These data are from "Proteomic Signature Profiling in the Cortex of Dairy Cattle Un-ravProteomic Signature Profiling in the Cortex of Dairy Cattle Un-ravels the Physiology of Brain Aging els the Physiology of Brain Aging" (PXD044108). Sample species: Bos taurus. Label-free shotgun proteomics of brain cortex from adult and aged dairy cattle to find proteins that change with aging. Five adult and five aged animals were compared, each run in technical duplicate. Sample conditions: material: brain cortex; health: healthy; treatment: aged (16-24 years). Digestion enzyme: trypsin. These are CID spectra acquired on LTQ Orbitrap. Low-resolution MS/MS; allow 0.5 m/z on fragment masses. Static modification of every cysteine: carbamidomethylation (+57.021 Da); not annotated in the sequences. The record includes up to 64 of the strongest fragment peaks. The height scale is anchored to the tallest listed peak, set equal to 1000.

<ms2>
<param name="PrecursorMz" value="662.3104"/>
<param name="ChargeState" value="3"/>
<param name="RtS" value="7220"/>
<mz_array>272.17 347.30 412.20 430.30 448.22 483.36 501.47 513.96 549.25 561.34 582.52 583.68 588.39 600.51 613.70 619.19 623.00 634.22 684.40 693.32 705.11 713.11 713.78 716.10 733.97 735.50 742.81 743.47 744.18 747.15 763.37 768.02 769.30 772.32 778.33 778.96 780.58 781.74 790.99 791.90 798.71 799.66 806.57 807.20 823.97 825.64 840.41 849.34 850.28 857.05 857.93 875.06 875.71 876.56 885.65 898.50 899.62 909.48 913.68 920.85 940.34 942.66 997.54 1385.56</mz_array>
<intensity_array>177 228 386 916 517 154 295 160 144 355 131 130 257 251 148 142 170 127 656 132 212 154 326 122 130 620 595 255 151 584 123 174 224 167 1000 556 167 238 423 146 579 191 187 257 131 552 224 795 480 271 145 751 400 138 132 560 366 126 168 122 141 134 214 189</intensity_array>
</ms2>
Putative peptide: SMVDDTYQCLTAVAGTPR [probable]
PTMs: only the fixed ones
Calculated monoisotopic mass: 1983.9030 Da
Precursor mass error: +3.2 ppm
Backbone bonds with an ion: 8 of 17
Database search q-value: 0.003
Organism: Bos taurus
Observed mass: 1983.909 Da
Order taken from the database: S1-Q8, T11-A12, P17-R18
Marked peaks: {"y2": 272.17, "y4": 430.30, "y5-H2O": 483.36, "y5": 501.47, "y6": 600.51, "b12-H2O^2": 684.40, "b12^2": 693.32, "b13-H2O^2": 733.97, "b13^2": 742.81, "y14-H2O^2": 768.02, "b14-H2O^2": 769.30, "y8": 772.32, "b14^2": 778.33, "b15^2": 807.20, "y9": 885.65, "b8": 940.34, "b12": 1385.56}